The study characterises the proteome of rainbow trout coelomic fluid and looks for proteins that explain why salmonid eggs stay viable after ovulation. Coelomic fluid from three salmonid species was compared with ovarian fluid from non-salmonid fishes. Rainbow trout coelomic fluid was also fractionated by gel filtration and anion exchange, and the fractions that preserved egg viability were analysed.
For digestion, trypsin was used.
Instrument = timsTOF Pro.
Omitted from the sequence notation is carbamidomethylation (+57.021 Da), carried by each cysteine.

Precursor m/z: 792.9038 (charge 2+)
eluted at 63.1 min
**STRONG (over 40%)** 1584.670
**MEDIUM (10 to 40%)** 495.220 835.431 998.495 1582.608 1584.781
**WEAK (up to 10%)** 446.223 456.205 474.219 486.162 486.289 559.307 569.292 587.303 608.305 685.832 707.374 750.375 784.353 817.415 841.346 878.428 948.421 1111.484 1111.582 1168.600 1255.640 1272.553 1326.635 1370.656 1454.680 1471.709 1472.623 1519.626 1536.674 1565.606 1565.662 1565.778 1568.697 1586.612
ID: ITDSGLYQVLCTSK
Posterior probability: 99%
Alternatives: none in contention
PTMs: only the fixed ones
Elemental formula: C68H113N17O24S
Calculated mass: 1583.7865 Da
Precursor mass error: +4.1 ppm
Explained intensity: 44%
Bond coverage: 10 of 13
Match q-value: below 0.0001
Protein: Ig-like domain-containing protein (A0A8C1PK03)
Neutral mass: 1583.793 Da
What each peak is: 998.495 y8+, 1584.781 precursor+, 835.431 y7+, 495.220 y4+, 608.305 y5+, 707.374 y6+, 1471.709 y13+, 1370.656 y12+, 1255.640 y11+, 1168.600 y10+, 878.428 b8+, 587.303 b6+, 1111.582 y9+, 456.205 b5-H2O+, 446.223 a5+, 569.292 b6-H2O+, 474.219 b5+, 817.415 y7-H2O+, 559.307 a6+, 750.375 b7+, 685.832 y12++, 1454.680 y13-NH3+